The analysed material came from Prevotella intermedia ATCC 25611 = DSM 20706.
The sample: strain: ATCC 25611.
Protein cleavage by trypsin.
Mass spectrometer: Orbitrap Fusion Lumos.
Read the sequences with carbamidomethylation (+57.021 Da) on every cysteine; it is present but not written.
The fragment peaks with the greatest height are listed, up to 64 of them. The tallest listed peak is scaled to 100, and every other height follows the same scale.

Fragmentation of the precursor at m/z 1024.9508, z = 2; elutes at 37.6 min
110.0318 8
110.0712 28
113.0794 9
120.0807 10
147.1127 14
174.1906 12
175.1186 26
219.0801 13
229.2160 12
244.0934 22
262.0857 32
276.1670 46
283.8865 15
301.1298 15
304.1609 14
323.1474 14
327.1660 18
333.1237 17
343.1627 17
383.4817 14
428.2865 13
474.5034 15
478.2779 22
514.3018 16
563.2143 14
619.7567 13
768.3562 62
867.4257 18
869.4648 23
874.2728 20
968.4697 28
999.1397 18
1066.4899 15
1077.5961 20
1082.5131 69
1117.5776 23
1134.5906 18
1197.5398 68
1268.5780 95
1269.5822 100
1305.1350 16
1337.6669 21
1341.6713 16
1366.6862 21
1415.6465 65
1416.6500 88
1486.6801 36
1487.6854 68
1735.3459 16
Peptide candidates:
- ATENM(+15.99)AFADNTVSM(+31.99)LETR (confidence 85%)
PTMs: oxidation on M5 and dioxidation on M14
Formula: C82H133N23O34S2
Precursor mass error: +2.1 ppm
Cleavages seen: 10 of 17
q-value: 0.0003
Precursor neutral mass: 2047.887 Da
Residues the ladder does not order: A1-M5, S13-E16
Marked peaks:
y1 175.1186
y2 276.1670
y6 768.3562
y7 867.4257
y8 968.4697
y9 1082.5131
y10 1197.5398
y11 1268.5780
y12 1415.6465
y13 1486.6801
b5 563.2143
internal NM(+15.99)A 333.1237
imm(F) 120.0807
y11 13C 1269.5822
y12 13C 1416.6500